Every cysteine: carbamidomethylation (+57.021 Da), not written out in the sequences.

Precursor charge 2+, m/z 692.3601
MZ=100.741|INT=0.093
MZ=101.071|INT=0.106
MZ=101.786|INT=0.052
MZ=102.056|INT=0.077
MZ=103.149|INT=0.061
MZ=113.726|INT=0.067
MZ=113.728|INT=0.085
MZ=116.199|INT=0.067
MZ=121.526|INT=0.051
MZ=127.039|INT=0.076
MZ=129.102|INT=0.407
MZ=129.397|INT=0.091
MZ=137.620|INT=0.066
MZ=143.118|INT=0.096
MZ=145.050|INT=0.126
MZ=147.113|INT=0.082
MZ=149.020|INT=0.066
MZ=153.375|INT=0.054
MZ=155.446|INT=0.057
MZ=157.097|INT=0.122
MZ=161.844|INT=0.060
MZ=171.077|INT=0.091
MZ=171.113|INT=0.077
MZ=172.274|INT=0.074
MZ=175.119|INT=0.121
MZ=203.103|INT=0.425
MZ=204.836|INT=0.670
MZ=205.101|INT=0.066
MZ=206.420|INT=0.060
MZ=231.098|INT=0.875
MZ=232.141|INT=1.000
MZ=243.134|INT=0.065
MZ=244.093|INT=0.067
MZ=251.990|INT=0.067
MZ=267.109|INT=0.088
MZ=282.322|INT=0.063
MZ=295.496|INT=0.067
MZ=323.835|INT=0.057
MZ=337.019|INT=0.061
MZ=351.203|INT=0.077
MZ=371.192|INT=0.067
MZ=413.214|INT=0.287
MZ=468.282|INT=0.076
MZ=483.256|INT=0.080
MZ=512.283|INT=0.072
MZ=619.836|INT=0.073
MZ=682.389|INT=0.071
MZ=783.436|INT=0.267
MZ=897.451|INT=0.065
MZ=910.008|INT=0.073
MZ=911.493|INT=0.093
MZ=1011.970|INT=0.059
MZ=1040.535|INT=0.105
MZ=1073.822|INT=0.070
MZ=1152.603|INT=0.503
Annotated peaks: 101.071 -> immonium Q; 102.056 -> immonium E; 129.102 -> y1-H2O; 147.113 -> y1; 203.103 -> a2; 231.098 -> b2; 371.192 -> int(IEQ); 413.214 -> y3; 512.283 -> y4; 682.389 -> y6; 783.436 -> y7; 911.493 -> y8; 1040.535 -> y9
Match: TEIEQTAVVHEK (0.99)
Elemental formula: C59H98N16O22
Intensity explained: 37%
Bonds covered: 8 of 11
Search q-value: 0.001
Precursor neutral mass: 1382.706 Da
Order taken from the database: T1-E2, A7-V8, H10-E11

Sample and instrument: Protease: trypsin. Tandem mass spectra were obtained on Q Exactive.